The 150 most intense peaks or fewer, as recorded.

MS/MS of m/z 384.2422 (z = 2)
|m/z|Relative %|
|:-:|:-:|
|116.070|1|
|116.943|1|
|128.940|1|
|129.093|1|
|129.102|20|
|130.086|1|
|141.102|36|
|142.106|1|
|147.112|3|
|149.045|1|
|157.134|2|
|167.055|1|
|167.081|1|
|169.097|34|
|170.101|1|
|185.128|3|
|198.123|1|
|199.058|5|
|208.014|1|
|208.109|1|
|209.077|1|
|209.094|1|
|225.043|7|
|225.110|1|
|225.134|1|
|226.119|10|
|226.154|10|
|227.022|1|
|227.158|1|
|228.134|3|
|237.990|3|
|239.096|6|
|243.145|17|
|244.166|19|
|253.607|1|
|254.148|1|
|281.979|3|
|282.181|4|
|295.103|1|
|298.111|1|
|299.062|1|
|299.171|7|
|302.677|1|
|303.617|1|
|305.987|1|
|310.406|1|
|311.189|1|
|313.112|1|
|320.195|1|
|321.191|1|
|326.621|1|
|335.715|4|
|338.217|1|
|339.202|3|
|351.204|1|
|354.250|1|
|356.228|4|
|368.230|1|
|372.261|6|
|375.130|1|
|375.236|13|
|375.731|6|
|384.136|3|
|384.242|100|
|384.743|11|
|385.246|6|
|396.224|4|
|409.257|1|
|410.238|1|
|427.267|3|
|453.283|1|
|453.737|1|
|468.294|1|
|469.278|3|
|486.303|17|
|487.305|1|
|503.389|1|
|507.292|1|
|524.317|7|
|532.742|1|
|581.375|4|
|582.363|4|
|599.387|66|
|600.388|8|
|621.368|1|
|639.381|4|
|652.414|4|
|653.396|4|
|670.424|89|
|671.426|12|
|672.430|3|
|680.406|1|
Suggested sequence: PALNKPK
P(correct): 99%
Competing matches: none found
Mods: none
Elemental formula: C35H62N10O9
Precursor mass error: -0.4 ppm
Matched intensity: 87%
Cleavages seen: 6 of 6
Source protein: Microtubule-associated protein RP/EB family member 1 (MAPRE1, Q15691)
Location: 144-150
Protein's organism: Homo sapiens
Measured neutral mass: 766.470 Da
Order not fixed by the main ion series: none
Interpreted peaks:
y1-H2O	129.102
y1-NH3	130.086
a2	141.102
a2 isotope	142.106
y1	147.112
internal-AL-CO	157.134
b2	169.097
b2 isotope	170.101
internal-AL	185.128
y2-H2O	226.154
y2-H2O isotope	227.158
internal-LN	228.134
internal-NK	243.145
y2	244.166
b5-NH3^2+	254.148
b3	282.181
internal-ALN	299.171
b6-NH3^2+	302.677
b6^2+	311.189
y6^2+	335.715
y3-H2O	354.250
internal-LNK	356.228
a4	368.230
y3	372.261
p-H2O^2+	375.236
p-NH3^2+	375.731
p^2+	384.242
p^2+ isotope	384.743
p^2+ 2nd isotope	385.246
b4	396.224
internal-ALNK	427.267
internal-LNKP	453.283
y4-H2O	468.294
y4-NH3	469.278
y4	486.303
y4 isotope	487.305
b5-NH3	507.292
b5	524.317
y5-NH3	582.363
y5	599.387
y5 isotope	600.388
b6	621.368
y6-NH3	653.396
y6	670.424
y6 isotope	671.426
y6 2nd isotope	672.430

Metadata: Sample species: Homo sapiens. For these spectra the fragmentation method was HCD.